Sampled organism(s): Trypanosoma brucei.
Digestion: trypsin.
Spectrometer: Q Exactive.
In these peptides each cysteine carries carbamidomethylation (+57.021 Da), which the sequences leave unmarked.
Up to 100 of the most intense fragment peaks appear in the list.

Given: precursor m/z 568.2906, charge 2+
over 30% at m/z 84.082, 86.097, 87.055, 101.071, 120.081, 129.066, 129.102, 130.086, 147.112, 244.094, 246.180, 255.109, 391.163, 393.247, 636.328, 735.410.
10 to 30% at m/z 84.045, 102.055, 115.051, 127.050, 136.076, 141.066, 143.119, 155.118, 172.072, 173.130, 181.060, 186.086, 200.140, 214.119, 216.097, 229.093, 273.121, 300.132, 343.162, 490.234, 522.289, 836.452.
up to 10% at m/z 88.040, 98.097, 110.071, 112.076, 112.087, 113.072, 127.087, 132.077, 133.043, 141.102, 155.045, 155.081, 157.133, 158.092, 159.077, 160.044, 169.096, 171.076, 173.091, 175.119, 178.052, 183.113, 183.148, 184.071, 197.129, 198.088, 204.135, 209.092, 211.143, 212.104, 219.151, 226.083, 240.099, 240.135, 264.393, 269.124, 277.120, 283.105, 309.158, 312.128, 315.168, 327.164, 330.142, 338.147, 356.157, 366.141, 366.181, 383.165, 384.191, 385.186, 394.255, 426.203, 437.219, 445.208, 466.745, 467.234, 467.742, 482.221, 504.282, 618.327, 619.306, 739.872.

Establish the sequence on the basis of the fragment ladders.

Precursor record: m/z 568.2906 | charge 2+ | neutral mass 1134.567 Da.

y series, reading in from the C-terminus, initial value water plus a proton (19.018):
y1 147.112: +128.094 = K
y2 246.180: +99.068 = V
y3 393.247: +147.067 = F
y4 522.289: +129.042 = E
y5 636.328: +114.039 = N
y6 735.410: +99.082 = V
y7 836.452: +101.042 = T
Mass difference, last y ion to MH+: 299.12 = a gap, left open

The b series is read from the N-terminus and starts from a proton (1.007):
b? 129.066: +128.059 = a gap that may be Q, or A + G (this step gives no order)
b? 186.086: +57.020 = G
b? 300.132: +114.046 = N

That gives [128.059 Da]GNTVNEFVK; these steps do not settle the rest.

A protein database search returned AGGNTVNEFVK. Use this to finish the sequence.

Gap 128.059 -> AG (128.059)
Its calculated mass is 1134.567 Da, and the precursor gives 1134.567.

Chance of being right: 99%
Matched peaks:
84.045 → imm. E-18
84.082 → imm. K-17
87.055 → imm. N
101.071 → a(2)
102.055 → imm. E
120.081 → imm. F
129.066 → b(2)
129.102 → y(1)-18
130.086 → y(1)-17
147.112 → y(1)
158.092 → a(3)
186.086 → b(3)
229.093 → int. GGN
246.180 → y(2)
283.105 → b(4)-17
300.132 → b(4)
315.168 → int. NTV
330.142 → int. GGNT
343.162 → int. VNE
383.165 → b(5)-18
393.247 → y(3)
466.745 → y(8)-18(2+)
467.234 → y(8)-17(2+)
504.282 → y(4)-18
522.289 → y(4)
618.327 → y(5)-18
619.306 → y(5)-17
636.328 → y(5)
735.410 → y(6)
836.452 → y(7)